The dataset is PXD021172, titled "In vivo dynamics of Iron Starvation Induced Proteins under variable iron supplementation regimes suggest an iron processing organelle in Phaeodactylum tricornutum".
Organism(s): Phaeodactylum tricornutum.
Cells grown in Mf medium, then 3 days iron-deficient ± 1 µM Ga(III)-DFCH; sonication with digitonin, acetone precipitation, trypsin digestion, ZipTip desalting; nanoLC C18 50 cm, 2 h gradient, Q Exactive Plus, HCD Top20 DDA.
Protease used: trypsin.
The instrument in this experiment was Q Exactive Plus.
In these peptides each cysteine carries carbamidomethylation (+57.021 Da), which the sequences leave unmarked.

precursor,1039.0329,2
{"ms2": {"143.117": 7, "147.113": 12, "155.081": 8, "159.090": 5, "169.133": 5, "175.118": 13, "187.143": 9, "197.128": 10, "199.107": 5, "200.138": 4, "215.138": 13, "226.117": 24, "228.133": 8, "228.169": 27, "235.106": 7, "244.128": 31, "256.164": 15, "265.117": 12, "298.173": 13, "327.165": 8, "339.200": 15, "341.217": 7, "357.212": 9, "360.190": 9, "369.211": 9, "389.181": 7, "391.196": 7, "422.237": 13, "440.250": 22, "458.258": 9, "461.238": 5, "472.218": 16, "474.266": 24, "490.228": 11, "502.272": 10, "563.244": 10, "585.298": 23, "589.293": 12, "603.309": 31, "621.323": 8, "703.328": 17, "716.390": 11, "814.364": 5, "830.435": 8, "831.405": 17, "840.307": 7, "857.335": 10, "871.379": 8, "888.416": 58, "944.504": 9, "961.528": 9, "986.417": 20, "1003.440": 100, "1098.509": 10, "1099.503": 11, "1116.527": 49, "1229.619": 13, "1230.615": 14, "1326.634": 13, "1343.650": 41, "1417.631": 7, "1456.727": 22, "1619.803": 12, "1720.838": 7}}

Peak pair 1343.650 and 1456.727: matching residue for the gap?
The interval measures 113.077 and matches leucine or isoleucine (L/I), residue mass 113.084.

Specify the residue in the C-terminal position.
Lysine (K).

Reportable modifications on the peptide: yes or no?
Yes, it has deamidation on N11.

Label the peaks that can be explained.
147.113,y1
187.143,internal TL-CO
197.128,internal TL-H2O
200.138,internal IN-CO
215.138,internal TL
226.117,b3-H2O
228.133,internal IN
228.169,y2-H2O
244.128,b3
265.117,internal TY
339.200,b4-H2O
341.217,internal INL
357.212,b4
391.196,internal YIN
440.250,b5-H2O
458.258,b5
474.266,y4
589.293,y5
603.309,b6-H2O
621.323,b6
703.328,y6
716.390,b7-H2O
814.364,y7-NH3
830.435,b8-H2O
831.405,y7
871.379,y8-NH3
888.416,y8
944.504,b9-NH3
961.528,b9
986.417,y9-NH3
1003.440,y9
1098.509,y10-H2O
1099.503,y10-NH3
1116.527,y10
1229.619,y11
1230.615,y11 M+1
1326.634,y12-NH3
1343.650,y12
1456.727,y13
1619.803,y14
1720.838,y15

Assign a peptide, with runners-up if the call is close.
#1 AATLTYINLLN[Deamidated]GQNDNNVK [99%]